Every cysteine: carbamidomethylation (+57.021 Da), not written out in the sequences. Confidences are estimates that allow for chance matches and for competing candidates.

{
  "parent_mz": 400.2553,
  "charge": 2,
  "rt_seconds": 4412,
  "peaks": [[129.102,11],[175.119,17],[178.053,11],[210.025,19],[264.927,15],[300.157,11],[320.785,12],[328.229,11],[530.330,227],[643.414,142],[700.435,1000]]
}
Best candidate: VGLELLR
Certainty: 99%
Mods: none
Precursor error: -0.4 ppm
Share of listed intensity explained: 95%
Bond coverage: 4 of 6
Neutral mass: 798.496 Da
Residues whose order the peaks leave open: E4-L6
Assignments: y6 700.435; y4 530.330; y5 643.414; y1 175.119; a2 129.102; int. GLE 300.157

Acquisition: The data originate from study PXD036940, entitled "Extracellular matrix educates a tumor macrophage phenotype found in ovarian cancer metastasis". The sample is from Homo sapiens. Proteins were proteolysed with trypsin. Instrument | Q Exactive.